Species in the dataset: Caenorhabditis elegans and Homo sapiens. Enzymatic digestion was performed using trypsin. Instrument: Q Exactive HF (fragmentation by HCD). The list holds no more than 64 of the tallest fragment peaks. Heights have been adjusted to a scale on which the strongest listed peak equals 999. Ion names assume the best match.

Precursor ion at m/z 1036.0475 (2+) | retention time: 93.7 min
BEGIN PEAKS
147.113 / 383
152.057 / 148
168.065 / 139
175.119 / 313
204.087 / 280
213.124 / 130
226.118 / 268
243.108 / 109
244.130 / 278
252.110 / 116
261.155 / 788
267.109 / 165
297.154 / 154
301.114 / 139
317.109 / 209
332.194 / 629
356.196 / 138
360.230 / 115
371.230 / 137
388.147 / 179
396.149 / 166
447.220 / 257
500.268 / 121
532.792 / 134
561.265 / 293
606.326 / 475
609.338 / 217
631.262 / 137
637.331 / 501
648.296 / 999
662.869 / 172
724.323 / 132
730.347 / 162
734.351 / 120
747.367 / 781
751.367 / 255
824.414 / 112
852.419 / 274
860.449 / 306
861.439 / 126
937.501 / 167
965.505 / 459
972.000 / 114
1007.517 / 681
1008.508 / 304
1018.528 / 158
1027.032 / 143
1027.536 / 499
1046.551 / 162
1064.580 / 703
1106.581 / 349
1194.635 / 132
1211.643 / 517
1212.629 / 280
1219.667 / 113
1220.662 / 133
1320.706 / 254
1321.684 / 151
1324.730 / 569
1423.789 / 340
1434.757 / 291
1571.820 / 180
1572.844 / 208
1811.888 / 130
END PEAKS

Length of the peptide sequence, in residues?
Its length is 18 residues.

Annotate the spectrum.
y1+ (147.11), y2-NH3+ (244.13), internal HN (252.11), y2+ (261.16), internal EH (267.11), internal NDA (301.11), internal SND (317.11), y3+ (332.19), internal LVF (360.23), b3+ (371.23), internal SNDA (388.15), internal EEH (396.15), y4+ (447.22), b4+ (500.27), b9++ (532.79), y5+ (561.27), b10++ (606.33), a5+ (609.34), y6-NH3+ (631.26), b5+ (637.33), y6+ (648.30), b11++ (662.87), y7-NH3+ (730.35), b6-NH3+ (734.35), y7+ (747.37), b6+ (751.37), b7+ (852.42), y8+ (860.45), b15-H2O++ (861.44), b8+ (965.51), y17++ (972.00), y9+ (1007.52), parent-H2O++ (1027.03), parent-NH3++ (1027.54), b9-H2O+ (1046.55), b9+ (1064.58), y10+ (1106.58), b10+ (1211.64), y11+ (1219.67), y11+ 13C (1220.66), y12+ (1320.71), b11+ (1324.73), b12+ (1423.79), y13+ (1434.76), y14+ (1571.82), y16-H2O+ (1811.89)

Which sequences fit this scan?
- KIEEHNTLVFIVSNDANK	confident

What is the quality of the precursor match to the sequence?
Taking 1036.0446 as the calculated m/z, the error equals +2.8 ppm.